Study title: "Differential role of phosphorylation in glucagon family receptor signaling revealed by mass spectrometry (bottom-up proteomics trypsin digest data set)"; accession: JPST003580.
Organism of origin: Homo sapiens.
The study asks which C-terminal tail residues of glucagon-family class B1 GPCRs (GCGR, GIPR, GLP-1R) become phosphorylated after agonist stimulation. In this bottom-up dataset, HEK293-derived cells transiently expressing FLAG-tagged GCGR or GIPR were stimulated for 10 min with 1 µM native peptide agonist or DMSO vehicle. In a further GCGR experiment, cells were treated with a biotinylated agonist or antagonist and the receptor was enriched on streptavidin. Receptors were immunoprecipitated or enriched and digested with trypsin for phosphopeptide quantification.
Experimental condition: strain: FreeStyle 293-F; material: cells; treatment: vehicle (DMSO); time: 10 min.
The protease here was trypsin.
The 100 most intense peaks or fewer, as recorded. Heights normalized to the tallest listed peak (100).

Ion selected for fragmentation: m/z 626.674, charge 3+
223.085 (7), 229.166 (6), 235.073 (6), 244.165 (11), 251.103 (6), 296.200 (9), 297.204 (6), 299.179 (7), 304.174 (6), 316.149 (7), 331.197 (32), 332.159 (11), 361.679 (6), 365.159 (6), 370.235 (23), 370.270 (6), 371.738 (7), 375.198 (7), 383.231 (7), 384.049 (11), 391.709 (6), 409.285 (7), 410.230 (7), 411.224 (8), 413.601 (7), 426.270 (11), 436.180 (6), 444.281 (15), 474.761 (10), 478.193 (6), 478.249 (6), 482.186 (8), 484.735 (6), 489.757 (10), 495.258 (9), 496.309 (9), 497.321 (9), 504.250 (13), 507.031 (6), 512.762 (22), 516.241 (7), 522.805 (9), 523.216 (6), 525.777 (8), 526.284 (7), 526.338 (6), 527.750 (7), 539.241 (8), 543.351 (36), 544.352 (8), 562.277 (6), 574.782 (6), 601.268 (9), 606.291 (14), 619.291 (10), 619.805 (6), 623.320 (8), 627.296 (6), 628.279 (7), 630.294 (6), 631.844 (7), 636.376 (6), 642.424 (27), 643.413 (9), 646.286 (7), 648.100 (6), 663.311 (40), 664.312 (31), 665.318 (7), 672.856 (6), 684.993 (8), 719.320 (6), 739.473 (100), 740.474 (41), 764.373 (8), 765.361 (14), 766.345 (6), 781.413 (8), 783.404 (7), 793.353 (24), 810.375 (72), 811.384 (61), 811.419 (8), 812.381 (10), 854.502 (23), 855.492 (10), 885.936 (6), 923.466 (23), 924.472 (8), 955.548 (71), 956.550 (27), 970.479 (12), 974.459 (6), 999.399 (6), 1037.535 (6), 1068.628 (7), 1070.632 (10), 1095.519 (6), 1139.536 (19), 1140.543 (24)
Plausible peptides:
1. [Carbamidomethyl]-KYEQGFITDPVVLSPK (0.50)
2. KYE[Carbamidomethyl]QGFITDPVVLSPK (0.10)
The doubt is over which residue is modified.
Identified fragments under the best match:
- y2, 244.17
- internal PVV, 296.20
- y3, 331.20
- b5 2+, 332.16
- y7 2+, 370.24
- internal PVVL, 409.29
- internal DPVV, 411.22
- y4-H2O, 426.27
- y4, 444.28
- internal YEQG, 478.19
- b8-NH3 2+, 504.25
- b8 2+, 512.76
- y5, 543.35
- y5 isotope, 544.35
- b4, 606.29
- y6, 642.42
- b5-NH3, 646.29
- b5, 663.31
- b5 isotope, 664.31
- b5 2nd isotope, 665.32
- y7, 739.47
- y7 isotope, 740.47
- b6-NH3, 793.35
- b6, 810.38
- b6 isotope, 811.38
- b6 2nd isotope, 812.38
- y8, 854.50
- b7, 923.47
- b7 isotope, 924.47
- y9, 955.55
- y9 isotope, 956.55
- y10, 1068.63
- b9, 1139.54
- b9 isotope, 1140.54